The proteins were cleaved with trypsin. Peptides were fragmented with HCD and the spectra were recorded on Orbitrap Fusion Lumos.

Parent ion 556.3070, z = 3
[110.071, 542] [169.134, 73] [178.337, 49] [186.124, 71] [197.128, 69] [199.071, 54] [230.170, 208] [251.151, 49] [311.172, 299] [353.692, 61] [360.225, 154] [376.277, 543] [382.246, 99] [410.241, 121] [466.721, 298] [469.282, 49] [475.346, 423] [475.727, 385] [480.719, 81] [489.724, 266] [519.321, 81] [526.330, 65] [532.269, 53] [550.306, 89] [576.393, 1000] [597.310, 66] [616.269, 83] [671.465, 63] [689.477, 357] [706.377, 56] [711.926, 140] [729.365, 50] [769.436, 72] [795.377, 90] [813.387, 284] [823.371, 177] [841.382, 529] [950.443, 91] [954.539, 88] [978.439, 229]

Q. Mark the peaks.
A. 376.277 = y_1 +K[TMT6plex], 475.346 = y_2 +V, 576.393 = y_3 +T, 689.477 = y_4 +L, 526.330 = y_8²⁺, 711.926 = y_11²⁺ +SQR, 769.436 = y_12²⁺ +D, 616.269 = b_5, 841.382 = b_8 +PGA, 978.439 = b_9 +H, 489.724 = b_9²⁺, 671.465 = y_4-H2O, 823.371 = b_8-H2O, 480.719 = b_9-H2O²⁺, 813.387 = a_8, 950.443 = a_9, 550.306 = p-H2O³⁺, 251.151 = HL internal, 110.071 = H immonium, 230.170 = tag ion

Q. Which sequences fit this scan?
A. EDSQRPGAHLTVK[TMT6plex] - 99%